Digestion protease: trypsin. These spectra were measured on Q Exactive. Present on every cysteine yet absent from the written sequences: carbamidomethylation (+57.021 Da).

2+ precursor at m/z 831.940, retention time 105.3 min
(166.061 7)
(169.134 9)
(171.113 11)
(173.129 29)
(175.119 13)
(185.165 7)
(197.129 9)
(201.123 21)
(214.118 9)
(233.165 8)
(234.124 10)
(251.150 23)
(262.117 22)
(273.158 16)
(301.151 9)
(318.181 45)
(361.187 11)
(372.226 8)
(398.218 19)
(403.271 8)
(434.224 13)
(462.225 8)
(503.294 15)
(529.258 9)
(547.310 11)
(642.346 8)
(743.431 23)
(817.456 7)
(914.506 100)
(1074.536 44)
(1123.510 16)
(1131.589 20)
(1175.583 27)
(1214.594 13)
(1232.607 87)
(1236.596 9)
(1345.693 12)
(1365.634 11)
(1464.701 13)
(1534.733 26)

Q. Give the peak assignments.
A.
175.12 y1 +R
503.29 y5
817.46 y8 +SNL
914.51 y9 +P
1074.54 y10 +C
1175.58 y11 +T
1232.61 y12 +G
1345.69 y13 +L
171.11 b2 +LG
318.18 b3 +F
529.26 y10-NH3²⁺
1214.59 y12-H2O

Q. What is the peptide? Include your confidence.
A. LGFLGTCPSNLGTGLR, probability 0.99

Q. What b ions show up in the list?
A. b2 and b3.